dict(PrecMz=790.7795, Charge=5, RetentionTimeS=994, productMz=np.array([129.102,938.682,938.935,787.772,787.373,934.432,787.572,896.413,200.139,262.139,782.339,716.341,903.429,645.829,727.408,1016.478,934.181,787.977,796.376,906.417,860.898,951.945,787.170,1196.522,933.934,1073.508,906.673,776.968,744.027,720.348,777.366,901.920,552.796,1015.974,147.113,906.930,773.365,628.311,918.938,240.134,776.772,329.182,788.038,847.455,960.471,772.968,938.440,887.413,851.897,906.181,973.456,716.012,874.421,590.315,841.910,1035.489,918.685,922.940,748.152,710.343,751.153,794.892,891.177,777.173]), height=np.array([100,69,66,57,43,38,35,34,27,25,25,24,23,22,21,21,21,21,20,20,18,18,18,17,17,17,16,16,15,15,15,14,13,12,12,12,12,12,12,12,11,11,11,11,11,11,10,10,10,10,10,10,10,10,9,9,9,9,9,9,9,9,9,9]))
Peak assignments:
129.102,y1-H2O
787.772,precursor-NH3 5+ 2nd isotope
787.373,precursor-NH3 5+
787.572,precursor-NH3 5+ isotope
896.413,y16 2+
200.139,b2
262.139,y2
716.341,y19 3+ isotope
645.829,y11 2+
1016.478,y18-NH3 2+
787.977,precursor-NH3 5+ 3rd isotope
796.376,y14 2+
906.417,b24 3+
860.898,y15 2+
951.945,y17-NH3 2+
787.170,precursor-H2O 5+
1073.508,y19 2+
744.027,b19 3+
720.348,b18 3+
552.796,y9 2+
1015.974,b17 2+
147.113,y1
329.182,b3
788.038,y21 3+
847.455,y7
960.471,y17 2+
887.413,b23 3+
851.897,y15-H2O 2+
973.456,b8
716.012,y19 3+
590.315,y5
794.892,b13 2+
Best candidate: AKEEEKEEKEETKSEPEKAEGEDGEKEEKAKEDK (confidence 0.90)
Molecular formula: C162H265N43O71
Calculated monoisotopic mass: 3948.8448 Da
Error: +4.1 ppm
Matched intensity: 56%
Cleavages seen: 16 of 33
From protein: Ryanodine receptor 2 (RYR2, Q92736)

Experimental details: Source species: Homo sapiens. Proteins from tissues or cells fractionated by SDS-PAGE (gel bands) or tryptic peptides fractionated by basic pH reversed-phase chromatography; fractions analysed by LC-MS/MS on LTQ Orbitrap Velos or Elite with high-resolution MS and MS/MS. Experimental condition: clinical group: histologically normal; time: fetal; material: heart; extract: basic reversed-phase peptide fractionation; method: basic reversed-phase fractionation, LTQ Orbitrap Elite; fraction: 23. Protease for the digest: trypsin. The peptide ions were fragmented by HCD.